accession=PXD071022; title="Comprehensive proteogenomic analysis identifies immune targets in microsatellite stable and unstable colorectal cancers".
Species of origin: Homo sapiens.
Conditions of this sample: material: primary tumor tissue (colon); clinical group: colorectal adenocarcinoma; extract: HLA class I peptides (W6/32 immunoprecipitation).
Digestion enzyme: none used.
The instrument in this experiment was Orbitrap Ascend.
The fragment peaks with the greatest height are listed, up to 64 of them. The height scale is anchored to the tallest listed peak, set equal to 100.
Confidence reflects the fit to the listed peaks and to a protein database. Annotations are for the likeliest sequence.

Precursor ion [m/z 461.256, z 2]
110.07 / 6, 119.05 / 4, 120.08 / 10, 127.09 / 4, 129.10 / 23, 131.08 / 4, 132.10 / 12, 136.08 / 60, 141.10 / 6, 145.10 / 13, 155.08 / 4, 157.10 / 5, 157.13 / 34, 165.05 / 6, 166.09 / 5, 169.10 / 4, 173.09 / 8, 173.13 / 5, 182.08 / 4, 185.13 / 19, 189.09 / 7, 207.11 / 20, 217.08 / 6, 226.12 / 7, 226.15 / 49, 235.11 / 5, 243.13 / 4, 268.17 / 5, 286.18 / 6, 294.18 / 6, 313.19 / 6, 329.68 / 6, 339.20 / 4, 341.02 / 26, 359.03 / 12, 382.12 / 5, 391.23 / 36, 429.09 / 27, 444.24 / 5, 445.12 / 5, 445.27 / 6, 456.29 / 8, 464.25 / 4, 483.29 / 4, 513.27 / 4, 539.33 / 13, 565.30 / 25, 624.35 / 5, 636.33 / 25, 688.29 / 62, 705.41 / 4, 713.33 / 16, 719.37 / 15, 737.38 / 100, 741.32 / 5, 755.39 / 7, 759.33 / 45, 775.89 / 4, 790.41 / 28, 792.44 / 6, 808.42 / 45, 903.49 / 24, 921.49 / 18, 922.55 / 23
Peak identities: imm. F = 120.08, a2 = 157.13, y1 = 166.09, b2 = 185.13, b3-H2O = 268.17, b3 = 286.18, y2 = 294.18, int(SPK) = 313.19, b4-H2O = 339.20, y3 = 391.23, b5 = 444.24, b6-H2O = 513.27, y5 = 565.30, y6 = 636.33, y7-H2O = 719.37, y7 = 737.38, y8-H2O = 790.41, y8 = 808.42
Suggested sequence: LATASSPKF - confident
Calculated monoisotopic mass: 920.4967 Da; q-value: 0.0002; Taxon: Homo sapiens